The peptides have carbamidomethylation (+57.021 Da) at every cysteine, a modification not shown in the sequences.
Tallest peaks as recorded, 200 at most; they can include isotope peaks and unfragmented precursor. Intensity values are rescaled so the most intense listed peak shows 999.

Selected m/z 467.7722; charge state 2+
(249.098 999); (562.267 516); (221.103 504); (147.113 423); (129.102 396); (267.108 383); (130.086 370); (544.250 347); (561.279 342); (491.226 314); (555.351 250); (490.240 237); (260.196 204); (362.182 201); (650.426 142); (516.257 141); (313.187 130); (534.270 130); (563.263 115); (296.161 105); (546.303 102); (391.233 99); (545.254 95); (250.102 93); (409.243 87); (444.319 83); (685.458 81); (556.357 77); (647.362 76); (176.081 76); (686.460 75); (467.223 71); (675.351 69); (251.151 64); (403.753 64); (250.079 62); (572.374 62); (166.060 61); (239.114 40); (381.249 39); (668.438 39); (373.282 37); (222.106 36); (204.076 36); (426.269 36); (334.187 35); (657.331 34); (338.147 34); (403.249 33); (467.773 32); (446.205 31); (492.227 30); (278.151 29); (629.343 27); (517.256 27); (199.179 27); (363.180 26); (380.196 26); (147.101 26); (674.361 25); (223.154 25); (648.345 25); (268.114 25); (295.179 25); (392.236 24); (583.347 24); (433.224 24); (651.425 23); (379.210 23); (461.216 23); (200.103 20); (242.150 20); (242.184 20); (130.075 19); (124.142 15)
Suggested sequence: EHIQ(-nh3)ALLK, likely, 75%
Observed mass: 933.530 Da
Assigned peaks: 249.10 [b2-H2O], 562.27 [b5], 147.11 [y1], 129.10 [y1-H2O], 267.11 [b2], 130.09 [y1-NH3], 544.25 [b5-H2O], 491.23 [b4], 555.35 [y5], 260.20 [y2], 362.18 [b3-H2O], 534.27 [a5], 296.16 [internal IQ(-nh3)A], 545.25 [b5-H2O iso1], 250.10 [b2-H2O iso1], 409.24 [internal IQ(-nh3)AL], 444.32 [y4], 556.36 [y5 iso1], 675.35 [b6], 251.15 [internal HI], 239.11 [a2], 668.44 [y6], 373.28 [y3], 657.33 [b6-H2O], 403.25 [y7++], 467.77 [parent++], 492.23 [b4 iso1], 380.20 [b3], 223.15 [internal HI-CO], 268.11 [b2 iso1], 242.18 [y2-H2O]

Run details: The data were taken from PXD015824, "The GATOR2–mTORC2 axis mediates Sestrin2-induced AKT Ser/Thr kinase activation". Taxon: Homo sapiens. Protease: trypsin. The instrument was Orbitrap Fusion, and the fragmentation method was HCD.